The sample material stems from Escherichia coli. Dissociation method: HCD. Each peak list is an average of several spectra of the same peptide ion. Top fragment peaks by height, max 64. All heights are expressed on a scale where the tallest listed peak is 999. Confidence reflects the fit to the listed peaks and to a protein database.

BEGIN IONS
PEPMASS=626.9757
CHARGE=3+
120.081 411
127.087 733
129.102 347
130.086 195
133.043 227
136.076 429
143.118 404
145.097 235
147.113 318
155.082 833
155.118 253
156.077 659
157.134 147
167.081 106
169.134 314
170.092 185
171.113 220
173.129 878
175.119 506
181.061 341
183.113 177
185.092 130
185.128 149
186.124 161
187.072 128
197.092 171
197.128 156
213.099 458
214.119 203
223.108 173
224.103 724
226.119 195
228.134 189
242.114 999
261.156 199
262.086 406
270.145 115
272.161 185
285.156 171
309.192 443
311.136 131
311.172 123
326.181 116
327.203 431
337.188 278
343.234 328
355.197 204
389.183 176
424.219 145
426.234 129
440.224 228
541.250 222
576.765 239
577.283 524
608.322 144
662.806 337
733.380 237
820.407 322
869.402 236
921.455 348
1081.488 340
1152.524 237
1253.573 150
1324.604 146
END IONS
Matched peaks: 156.08 is y1, 213.10 is y2, 326.18 is y3, 440.22 is y4, 577.28 is y5, 733.38 is y7, 820.41 is y8, 921.46 is y9, 1081.49 is y10, 541.25 is y10(2+), 1152.52 is y11, 576.77 is y11(2+), 1253.57 is y12, 1324.60 is y13, 662.81 is y13(2+), 155.08 is b2, 242.11 is b3, 355.20 is b4, 224.10 is b3-H2O, 337.19 is b4-H2O, 424.22 is b5-H2O, 127.09 is a2, 214.12 is a3, 327.20 is a4, 143.12 is IG-CO internal, 157.13 is IA-CO internal, 167.08 is PS-H2O internal, 171.11 is IG internal, 185.09 is PS internal, 185.13 is IA internal, 228.13 is NI internal, 262.09 is C[Carbamidomethyl]T internal, 272.16 is SIA internal, 285.16 is NIG internal, 133.04 is imm. C(cam)
Call: GPSISIATAC[Carbamidomethyl]TSGVHNIGH
Match confidence: secure, 99%
Other contenders: none
Modifications: carbamidomethylation on C10 | Chemical formula: C78H127N25O27S | Calculated monoisotopic mass: 1877.9054 Da | Intensity explained: 60% | Organism: Escherichia coli | Order taken from the database: G1-P2, S5-I6, G13-V14